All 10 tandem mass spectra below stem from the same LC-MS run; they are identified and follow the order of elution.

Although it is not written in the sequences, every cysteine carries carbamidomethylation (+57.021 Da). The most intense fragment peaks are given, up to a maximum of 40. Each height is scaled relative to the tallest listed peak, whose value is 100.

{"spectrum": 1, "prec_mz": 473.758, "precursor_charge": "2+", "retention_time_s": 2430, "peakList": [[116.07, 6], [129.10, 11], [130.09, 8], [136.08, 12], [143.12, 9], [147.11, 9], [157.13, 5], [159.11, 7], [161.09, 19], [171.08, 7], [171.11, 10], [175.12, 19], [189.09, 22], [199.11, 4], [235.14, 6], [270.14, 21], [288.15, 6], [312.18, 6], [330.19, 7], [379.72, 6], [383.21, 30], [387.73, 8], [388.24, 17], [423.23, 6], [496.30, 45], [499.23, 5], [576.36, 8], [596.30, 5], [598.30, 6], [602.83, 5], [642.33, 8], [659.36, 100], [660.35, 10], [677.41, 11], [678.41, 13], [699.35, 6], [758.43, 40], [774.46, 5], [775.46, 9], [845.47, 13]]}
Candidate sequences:
- TSVYIAHR [99%]
Calculated monoisotopic mass: 945.5032 Da
Share of listed intensity explained: 65%
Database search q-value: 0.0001
Protein: Iron-sulfur clusters transporter ATM1, mitochondrial (ATM1, P40416)
Residues: 625-632
Stretches of unproven order: none
Labelled peaks: y1 = 175.12; y2 = 312.18; y3 = 383.21; y4 = 496.30; y5 = 659.36; y5^2 = 330.19; y6 = 758.43; y6^2 = 379.72; y7 = 845.47; b2 = 189.09; b3 = 288.15; y5-NH3 = 642.33; b2-H2O = 171.08; b3-H2O = 270.14; a2 = 161.09; immonium Y = 136.08

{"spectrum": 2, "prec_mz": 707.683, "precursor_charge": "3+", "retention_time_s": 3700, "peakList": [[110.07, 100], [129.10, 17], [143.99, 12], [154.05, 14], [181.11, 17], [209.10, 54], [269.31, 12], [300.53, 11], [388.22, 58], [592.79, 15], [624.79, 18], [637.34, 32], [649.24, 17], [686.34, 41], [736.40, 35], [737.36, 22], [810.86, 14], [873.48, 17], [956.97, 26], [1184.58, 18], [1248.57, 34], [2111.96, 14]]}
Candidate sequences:
- HATEVVVHPCATNGM[Oxidation]LPGSK [90%]
Calculated monoisotopic mass: 2120.0143 Da
Share of listed intensity explained: 77%
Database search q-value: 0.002
Protein: Alpha-ketoglutarate dehydrogenase subunit 4, mitochondrial (YMR31, P19955)
Residues: 29-48
Stretches of unproven order: H1-A2, T3-V6, P9-G14, P17-K20
Labelled peaks: y4 = 388.22; y12 = 1248.57; y12^2 = 624.79; y18^2 = 956.97; b2 = 209.10; b6 = 637.34; b7 = 736.40; b14^2 = 737.36; b15^2 = 810.86; y1-H2O = 129.10; y12-CH4SO = 1184.58; y12-CH4SO^2 = 592.79; a2 = 181.11; immonium H = 110.07

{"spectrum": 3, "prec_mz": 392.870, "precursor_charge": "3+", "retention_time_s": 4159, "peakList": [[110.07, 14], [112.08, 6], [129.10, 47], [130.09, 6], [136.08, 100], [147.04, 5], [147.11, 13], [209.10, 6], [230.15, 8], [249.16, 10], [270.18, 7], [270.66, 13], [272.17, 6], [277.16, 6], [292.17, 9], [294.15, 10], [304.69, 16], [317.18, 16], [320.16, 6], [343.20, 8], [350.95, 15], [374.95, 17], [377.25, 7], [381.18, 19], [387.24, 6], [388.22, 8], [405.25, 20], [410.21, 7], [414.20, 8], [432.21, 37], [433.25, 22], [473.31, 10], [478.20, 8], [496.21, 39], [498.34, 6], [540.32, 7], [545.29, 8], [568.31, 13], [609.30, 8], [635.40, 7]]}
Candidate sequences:
- YKLYLDSM[Oxidation]K [99%]
Calculated monoisotopic mass: 1175.5896 Da
Share of listed intensity explained: 70%
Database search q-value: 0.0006
Protein: MIOREX complex component 9 (MRX9, Q07349)
Residues: 305-313
Stretches of unproven order: Y1-K2
Labelled peaks: y1 = 147.11; y2 = 294.15; y3 = 381.18; y4 = 496.21; y5 = 609.30; b2 = 292.17; b3 = 405.25; b4 = 568.31; y1-H2O = 129.10; y1-NH3 = 130.09; y2-CH4SO = 230.15; y3-CH4SO = 317.18; y4-CH4SO = 432.21; y4-H2O = 478.20; y5-CH4SO = 545.29; b3-H2O = 387.24; b3-NH3 = 388.22; a3 = 377.25; a4 = 540.32; int. LY-CO = 249.16; int. LY = 277.16; immonium Y = 136.08

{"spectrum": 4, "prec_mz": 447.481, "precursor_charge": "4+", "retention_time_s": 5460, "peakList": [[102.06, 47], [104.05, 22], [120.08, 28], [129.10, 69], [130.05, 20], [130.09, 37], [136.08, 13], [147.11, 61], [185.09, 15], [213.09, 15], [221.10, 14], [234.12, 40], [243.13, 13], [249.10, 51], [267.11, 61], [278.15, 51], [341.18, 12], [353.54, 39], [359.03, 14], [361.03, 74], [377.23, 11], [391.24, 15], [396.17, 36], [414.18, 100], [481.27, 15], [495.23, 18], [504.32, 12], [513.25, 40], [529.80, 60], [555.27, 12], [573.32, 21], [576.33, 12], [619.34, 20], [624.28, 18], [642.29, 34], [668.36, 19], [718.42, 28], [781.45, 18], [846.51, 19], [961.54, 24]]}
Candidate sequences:
- EHFVESPDKVDLIMK [99%]
Calculated monoisotopic mass: 1785.8971 Da
Share of listed intensity explained: 81%
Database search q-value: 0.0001
Protein: Probable 2-methylcitrate dehydratase (PDH1, Q12428)
Residues: 480-494
Stretches of unproven order: E1-H2
Labelled peaks: y1 = 147.11; y2 = 278.15; y3 = 391.24; y4 = 504.32; y5 = 619.34; y6 = 718.42; y7 = 846.51; y8 = 961.54; y8^2 = 481.27; y9^2 = 529.80; y9^3 = 353.54; y10^2 = 573.32; b2 = 267.11; b3 = 414.18; b4 = 513.25; b5 = 642.29; y1-H2O = 129.10; y1-NH3 = 130.09; b2-H2O = 249.10; b3-H2O = 396.17; b4-H2O = 495.23; b5-H2O = 624.28; a1 = 102.06; int. SP = 185.09; int. PD = 213.09; int. PDK = 341.18; int. PDKVD = 555.27; int. PDKVDL = 668.36; immonium M = 104.05; immonium F = 120.08

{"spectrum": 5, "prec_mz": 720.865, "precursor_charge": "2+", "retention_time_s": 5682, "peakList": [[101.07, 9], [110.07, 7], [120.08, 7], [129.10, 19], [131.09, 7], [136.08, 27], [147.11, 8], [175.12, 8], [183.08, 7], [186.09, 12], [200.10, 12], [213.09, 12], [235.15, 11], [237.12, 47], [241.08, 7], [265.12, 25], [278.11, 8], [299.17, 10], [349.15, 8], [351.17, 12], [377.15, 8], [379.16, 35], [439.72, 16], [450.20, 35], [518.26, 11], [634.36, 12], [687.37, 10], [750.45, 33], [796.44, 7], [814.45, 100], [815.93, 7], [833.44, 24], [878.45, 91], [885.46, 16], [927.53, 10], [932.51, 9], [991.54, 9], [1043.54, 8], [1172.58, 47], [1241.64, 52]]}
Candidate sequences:
- TYNALPM[Oxidation]GLIM[Oxidation]GK [99%]
Calculated monoisotopic mass: 1439.7153 Da
Share of listed intensity explained: 58%
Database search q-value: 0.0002
Protein: Mitochondrial inner membrane protease subunit 1 (IMP1, P28627)
Residues: 141-153
Stretches of unproven order: T1-Y2, P6-M7, G8-I10, M11-G12
Labelled peaks: y1 = 147.11; y3 = 351.17; y6 = 634.36; y8 = 878.45; y8^2 = 439.72; y9 = 991.54; b2 = 265.12; b3 = 379.16; b4 = 450.20; y1-H2O = 129.10; y8-CH4SO = 814.45; y9-CH4SO = 927.53; a2 = 237.12; int. NAL = 299.17; int. YNA = 349.15; immonium Y = 136.08

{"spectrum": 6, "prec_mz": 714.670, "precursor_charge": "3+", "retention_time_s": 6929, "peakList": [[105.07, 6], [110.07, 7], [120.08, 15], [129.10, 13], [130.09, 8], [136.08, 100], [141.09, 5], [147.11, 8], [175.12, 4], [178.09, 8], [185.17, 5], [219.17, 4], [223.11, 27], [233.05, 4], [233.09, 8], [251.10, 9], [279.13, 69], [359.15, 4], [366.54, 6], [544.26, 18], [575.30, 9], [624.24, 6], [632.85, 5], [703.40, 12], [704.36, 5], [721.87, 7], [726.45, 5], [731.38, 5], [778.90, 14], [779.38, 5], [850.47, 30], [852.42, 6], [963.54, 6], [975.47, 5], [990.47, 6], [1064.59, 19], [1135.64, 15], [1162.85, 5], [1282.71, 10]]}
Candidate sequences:
- YSSTM[Oxidation]NCFATIFKEEGLK [99%]
Calculated monoisotopic mass: 2140.9809 Da
Share of listed intensity explained: 63%
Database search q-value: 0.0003
Protein: Tricarboxylate transport protein (CTP1, P38152)
Residues: 250-267
Stretches of unproven order: Y1-S2, S3-T4, T10-I11, E14-L17
Labelled peaks: y1 = 147.11; y5 = 575.30; y6 = 703.40; y7 = 850.47; y9 = 1064.59; y10 = 1135.64; y11 = 1282.71; y12^2 = 721.87; y13^2 = 778.90; y14^2 = 852.42; b2 = 251.10; y1-H2O = 129.10; y1-NH3 = 130.09; y11-H2O^2 = 632.85; b2-H2O = 233.09; a2 = 223.11; immonium F = 120.08; immonium Y = 136.08

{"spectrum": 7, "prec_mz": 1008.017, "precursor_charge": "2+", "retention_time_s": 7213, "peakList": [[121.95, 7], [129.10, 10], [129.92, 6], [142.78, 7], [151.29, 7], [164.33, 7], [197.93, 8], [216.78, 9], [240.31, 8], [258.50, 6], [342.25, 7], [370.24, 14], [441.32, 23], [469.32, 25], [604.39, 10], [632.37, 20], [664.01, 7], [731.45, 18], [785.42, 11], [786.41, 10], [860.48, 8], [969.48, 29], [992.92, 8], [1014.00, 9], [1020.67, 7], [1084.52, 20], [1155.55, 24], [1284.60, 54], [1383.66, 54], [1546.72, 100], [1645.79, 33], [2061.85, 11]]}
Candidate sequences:
- KGALVYVEADAANYVFER [90%]
Calculated monoisotopic mass: 2014.0160 Da
Share of listed intensity explained: 76%
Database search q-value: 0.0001
Protein: Single-stranded DNA-binding protein RIM1, mitochondrial (RIM1, P32445)
Residues: 80-97
Stretches of unproven order: K1-L4, A11-R18
Labelled peaks: y8 = 969.48; y9 = 1084.52; y10 = 1155.55; y11 = 1284.60; y12 = 1383.66; y13 = 1546.72; y14 = 1645.79; b4 = 370.24; b5 = 469.32; b6 = 632.37; b7 = 731.45; b8 = 860.48; a4 = 342.25; a5 = 441.32; a6 = 604.39

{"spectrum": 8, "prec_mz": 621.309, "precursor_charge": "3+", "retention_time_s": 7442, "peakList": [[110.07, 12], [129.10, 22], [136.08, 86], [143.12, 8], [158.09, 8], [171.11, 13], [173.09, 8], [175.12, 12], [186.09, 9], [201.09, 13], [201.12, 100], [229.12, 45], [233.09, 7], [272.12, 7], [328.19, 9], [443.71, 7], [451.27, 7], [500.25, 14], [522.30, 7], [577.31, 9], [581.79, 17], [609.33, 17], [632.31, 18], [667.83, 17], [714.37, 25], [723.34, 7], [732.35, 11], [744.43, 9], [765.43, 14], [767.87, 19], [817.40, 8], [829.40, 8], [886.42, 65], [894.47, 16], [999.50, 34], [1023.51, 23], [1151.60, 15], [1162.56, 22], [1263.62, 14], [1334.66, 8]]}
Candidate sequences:
- DIVAEATYLGDHTMAVR [99%]
Calculated monoisotopic mass: 1860.9040 Da
Share of listed intensity explained: 81%
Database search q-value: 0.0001
Protein: Cytochrome c oxidase subunit 3 (COX3, P00420)
Residues: 68-84
Stretches of unproven order: D1-I2, T13-V16
Labelled peaks: y1 = 175.12; y5 = 577.31; y6 = 714.37; y7 = 829.40; y8 = 886.42; y8^2 = 443.71; y9 = 999.50; y9^2 = 500.25; y10 = 1162.56; y10^2 = 581.79; y11 = 1263.62; y11^2 = 632.31; y12 = 1334.66; y12^2 = 667.83; y13^2 = 732.35; y14^2 = 767.87; y15^2 = 817.40; b2 = 229.12; b3 = 328.19; y1-NH3 = 158.09; y13-H2O^2 = 723.34; a2 = 201.12; int. VA-CO = 143.12; int. VA = 171.11; int. AT = 173.09; int. AE = 201.09; int. AEA = 272.12; immonium H = 110.07; immonium Y = 136.08
Probable second peptide in the scan: YNNAIHAAYTIVKEEGVSALYR [z=4] - y3 = 451.27; y4 = 522.30; y5 = 609.33; y7 = 765.43; y8 = 894.47; y9 = 1023.51; y10 = 1151.60

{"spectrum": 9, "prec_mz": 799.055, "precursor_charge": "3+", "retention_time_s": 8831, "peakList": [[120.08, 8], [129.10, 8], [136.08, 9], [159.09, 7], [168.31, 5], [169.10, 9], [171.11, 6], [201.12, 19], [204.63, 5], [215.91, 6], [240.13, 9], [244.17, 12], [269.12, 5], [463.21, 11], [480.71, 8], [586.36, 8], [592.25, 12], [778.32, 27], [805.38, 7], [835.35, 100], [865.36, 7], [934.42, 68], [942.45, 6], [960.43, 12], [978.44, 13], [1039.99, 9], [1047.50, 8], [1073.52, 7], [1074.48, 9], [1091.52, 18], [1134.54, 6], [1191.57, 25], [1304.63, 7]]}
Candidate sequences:
- ATNWAM[Oxidation]SSLILGSIVGWEQCR [99%]
Calculated monoisotopic mass: 2394.1460 Da
Share of listed intensity explained: 77%
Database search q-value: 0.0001
Protein: Cytochrome c oxidase assembly protein COX20, mitochondrial (COX20, Q04935)
Residues: 116-136
Stretches of unproven order: A1-S7, G16-W17, Q19-R21
Labelled peaks: y3 = 463.21; y4 = 592.25; y6 = 835.35; y7 = 934.42; y8 = 1047.50; y9 = 1134.54; y10 = 1191.57; y11 = 1304.63; b7 = 778.32; b8 = 865.36; b9 = 978.44; b10 = 1091.52; b3-H2O = 269.12; b9-H2O = 960.43; b10-H2O = 1073.52; b10-NH3 = 1074.48; int. LG = 171.11; int. SL = 201.12; immonium W = 159.09

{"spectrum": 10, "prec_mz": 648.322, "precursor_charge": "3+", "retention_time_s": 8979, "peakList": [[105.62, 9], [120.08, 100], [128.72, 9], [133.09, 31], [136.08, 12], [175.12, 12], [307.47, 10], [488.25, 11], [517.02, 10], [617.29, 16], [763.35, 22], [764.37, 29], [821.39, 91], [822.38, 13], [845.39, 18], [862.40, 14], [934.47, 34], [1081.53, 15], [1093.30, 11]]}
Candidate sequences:
- QIEFMNVFLGFEQANR [99%]
Calculated monoisotopic mass: 1941.9407 Da
Share of listed intensity explained: 78%
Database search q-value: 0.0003
Protein: Altered inheritance rate of mitochondria protein 25 (AIM25, P47140)
Residues: 86-101
Stretches of unproven order: Q1-N6, Q13-N15
Labelled peaks: y1 = 175.12; y4 = 488.25; y5 = 617.29; y6 = 764.37; y7 = 821.39; y8 = 934.47; y9 = 1081.53; b6 = 763.35; b7 = 862.40; b7-NH3 = 845.39; immonium F = 120.08

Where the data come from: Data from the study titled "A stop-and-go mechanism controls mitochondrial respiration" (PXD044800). Species: Saccharomyces cerevisiae. Experimental condition: material: mitochondria. Proteolysis: trypsin. The mass spectrometer was Orbitrap Exploris 480.